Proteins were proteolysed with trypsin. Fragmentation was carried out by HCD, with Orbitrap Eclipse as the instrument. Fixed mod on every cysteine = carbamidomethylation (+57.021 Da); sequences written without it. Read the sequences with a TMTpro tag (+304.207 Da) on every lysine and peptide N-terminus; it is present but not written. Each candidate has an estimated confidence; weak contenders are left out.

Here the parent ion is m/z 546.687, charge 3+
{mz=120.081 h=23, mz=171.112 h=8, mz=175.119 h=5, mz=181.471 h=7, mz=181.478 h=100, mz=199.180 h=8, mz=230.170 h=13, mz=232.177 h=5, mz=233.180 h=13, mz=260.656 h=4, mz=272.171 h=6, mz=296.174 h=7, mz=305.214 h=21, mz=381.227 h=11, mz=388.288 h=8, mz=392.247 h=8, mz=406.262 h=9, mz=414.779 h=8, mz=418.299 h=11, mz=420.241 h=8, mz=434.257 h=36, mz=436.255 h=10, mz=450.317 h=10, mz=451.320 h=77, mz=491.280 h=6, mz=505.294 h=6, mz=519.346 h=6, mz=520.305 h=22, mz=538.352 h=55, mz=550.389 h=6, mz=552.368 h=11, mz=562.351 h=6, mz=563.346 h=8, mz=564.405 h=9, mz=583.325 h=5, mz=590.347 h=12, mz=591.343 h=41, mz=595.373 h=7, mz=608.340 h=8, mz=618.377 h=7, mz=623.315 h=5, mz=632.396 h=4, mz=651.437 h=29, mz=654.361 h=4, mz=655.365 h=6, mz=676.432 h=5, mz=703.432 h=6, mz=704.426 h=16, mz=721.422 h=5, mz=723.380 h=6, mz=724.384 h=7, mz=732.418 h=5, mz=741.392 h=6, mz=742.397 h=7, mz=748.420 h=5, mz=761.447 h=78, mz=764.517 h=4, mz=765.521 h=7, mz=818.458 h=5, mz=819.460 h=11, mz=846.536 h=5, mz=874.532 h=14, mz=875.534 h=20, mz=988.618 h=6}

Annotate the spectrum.
305.21	whole tag
392.25	b1
451.32	y1
520.31	b2
538.35	y2
563.35	a3
591.34	b3
651.44	y3
676.43	a4
704.43	b4
761.45	b5
764.52	y4
846.54	a6
874.53	b6

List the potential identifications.
1. SQALGILLSK | confident, 99%

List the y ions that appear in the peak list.
y1, y2, y3 and y4.

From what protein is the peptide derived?
Coiled-coil domain-containing protein 141 (Ccdc141, E9Q8Q6, Mus musculus), residues 310 to 319.

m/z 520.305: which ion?
That peak, m/z 520.305, is b2: the first 2 residues (SQ), charge 1+.

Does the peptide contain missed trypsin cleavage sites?
No.